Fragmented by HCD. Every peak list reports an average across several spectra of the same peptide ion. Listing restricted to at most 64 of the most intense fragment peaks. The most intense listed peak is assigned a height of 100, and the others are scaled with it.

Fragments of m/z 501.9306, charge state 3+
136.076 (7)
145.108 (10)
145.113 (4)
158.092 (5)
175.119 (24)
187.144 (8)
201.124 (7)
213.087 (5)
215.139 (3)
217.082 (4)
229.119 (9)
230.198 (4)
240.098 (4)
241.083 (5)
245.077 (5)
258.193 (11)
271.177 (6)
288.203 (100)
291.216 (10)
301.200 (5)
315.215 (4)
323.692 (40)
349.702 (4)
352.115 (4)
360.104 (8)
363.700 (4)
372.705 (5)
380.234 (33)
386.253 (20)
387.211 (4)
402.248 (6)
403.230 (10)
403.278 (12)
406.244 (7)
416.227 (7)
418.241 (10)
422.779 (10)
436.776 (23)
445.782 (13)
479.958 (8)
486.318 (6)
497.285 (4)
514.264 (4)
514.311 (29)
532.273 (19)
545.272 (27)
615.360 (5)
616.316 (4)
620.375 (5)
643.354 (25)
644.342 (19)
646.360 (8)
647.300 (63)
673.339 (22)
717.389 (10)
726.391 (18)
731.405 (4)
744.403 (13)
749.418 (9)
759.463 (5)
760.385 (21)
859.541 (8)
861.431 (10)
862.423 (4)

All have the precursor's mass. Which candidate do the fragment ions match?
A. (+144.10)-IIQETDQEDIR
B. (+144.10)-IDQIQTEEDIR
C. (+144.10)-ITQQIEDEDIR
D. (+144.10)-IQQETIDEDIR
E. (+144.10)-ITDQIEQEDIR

Choose D, (+144.10)-IQQETIDEDIR.

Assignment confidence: 99%
Peak annotations: 145.108 -> tag ion, 158.092 -> y1-NH3, 175.119 -> y1, 187.144 -> int(TI-CO), 201.124 -> int(ID-CO), 215.139 -> int(TI), 217.082 -> int(DE-CO), 229.119 -> int(ID), 230.198 -> a1, 245.077 -> int(DE), 258.193 -> b1, 271.177 -> y2-NH3, 288.203 -> y2, 360.104 -> int(DED), 386.253 -> b2, 403.230 -> y3, 486.318 -> a3, 497.285 -> b3-NH3, 514.264 -> y4-H2O, 514.311 -> b3, 532.273 -> y4, 615.360 -> a4, 643.354 -> b4, 647.300 -> y5, 726.391 -> b5-H2O, 744.403 -> b5, 760.385 -> y6, 861.431 -> y7, 862.423 -> y7+i